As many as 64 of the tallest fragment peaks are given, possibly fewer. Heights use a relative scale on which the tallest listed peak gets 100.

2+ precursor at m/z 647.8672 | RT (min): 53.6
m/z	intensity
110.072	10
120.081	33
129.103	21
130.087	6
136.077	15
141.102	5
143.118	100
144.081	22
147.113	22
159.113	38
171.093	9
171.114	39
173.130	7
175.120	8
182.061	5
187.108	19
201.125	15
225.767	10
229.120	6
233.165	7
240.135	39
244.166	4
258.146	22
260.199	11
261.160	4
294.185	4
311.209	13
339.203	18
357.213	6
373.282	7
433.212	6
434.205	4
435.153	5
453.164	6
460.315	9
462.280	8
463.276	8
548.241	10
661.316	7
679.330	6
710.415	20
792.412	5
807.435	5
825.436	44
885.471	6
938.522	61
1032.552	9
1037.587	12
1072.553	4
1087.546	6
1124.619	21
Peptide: GISVIDSYSLLK [0.50]; else GLSVIDSYSLLK [0.50]
Neutral mass: 1293.720 Da
Peak assignments under the best match: 129.103 = y1-18, 130.087 = y1-17, 136.077 = imm(Y), 143.118 = a2, 147.113 = y1, 159.113 = internal SV-28, 171.114 = b2, 173.130 = internal IS-28, 187.108 = internal SV, 201.125 = internal IS, 229.120 = internal ID, 240.135 = b3-18, 258.146 = b3, 260.199 = y2, 339.203 = b4-18, 357.213 = b4, 373.282 = y3, 453.164 = internal DSYS, 460.315 = y4, 710.415 = y6, 807.435 = y7-18, 825.436 = y7, 938.522 = y8, 1037.587 = y9, 1124.619 = y10

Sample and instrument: The sample was digested using trypsin. Fragmentation technique: HCD.